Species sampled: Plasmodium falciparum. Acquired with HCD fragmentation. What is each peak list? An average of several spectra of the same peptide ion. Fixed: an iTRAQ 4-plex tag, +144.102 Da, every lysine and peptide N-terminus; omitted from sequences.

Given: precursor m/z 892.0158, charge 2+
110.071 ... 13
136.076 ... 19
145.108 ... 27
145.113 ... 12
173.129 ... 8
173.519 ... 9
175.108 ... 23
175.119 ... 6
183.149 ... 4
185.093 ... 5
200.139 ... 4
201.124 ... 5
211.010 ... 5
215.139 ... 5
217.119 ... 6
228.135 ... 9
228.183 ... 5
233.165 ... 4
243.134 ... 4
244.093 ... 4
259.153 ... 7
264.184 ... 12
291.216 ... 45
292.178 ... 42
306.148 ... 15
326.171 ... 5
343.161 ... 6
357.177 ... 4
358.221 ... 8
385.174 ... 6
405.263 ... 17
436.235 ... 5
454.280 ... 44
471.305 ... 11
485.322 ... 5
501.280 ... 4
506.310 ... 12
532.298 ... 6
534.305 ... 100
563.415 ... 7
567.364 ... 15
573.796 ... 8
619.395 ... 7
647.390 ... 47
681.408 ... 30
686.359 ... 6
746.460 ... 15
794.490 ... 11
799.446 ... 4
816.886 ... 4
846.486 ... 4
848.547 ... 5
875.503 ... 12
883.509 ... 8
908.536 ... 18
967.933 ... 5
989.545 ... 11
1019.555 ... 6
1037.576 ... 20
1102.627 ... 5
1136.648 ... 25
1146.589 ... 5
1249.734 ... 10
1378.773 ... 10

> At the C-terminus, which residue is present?
Lysine, K.

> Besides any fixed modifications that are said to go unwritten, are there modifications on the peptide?
No.

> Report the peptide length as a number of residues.
It contains 12 residues.

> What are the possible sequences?
- FIEIVENINLYK | near certain, 99%

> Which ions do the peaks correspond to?
| m/z | ion |
|---|---|
| 291.216 | y1 |
| 454.280 | y2 |
| 567.364 | y3 |
| 681.408 | y4 |
| 794.490 | y5 |
| 908.536 | y6 |
| 1037.576 | y7 |
| 1136.648 | y8 |
| 1249.734 | y9 |
| 1378.773 | y10 |
| 292.178 | b1 |
| 405.263 | b2 |
| 534.305 | b3 |
| 647.390 | b4 |
| 746.460 | b5 |
| 875.503 | b6 |
| 989.545 | b7 |
| 1102.627 | b8 |
| 264.184 | a1 |
| 506.310 | a3 |
| 619.395 | a4 |
| 883.509 | precursor-NH3++ |
| 200.139 | internal-NI-CO |
| 215.139 | internal-IE-CO |
| 228.135 | internal-NI |
| 243.134 | internal-IE |
| 244.093 | internal-EN |
| 343.161 | internal-VEN |
| 357.177 | internal-ENI |
| 136.076 | imm(Y) |
| 145.108 | intact tag |

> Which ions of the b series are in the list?
b1, b2, b3, b4, b5, b6, b7 and b8.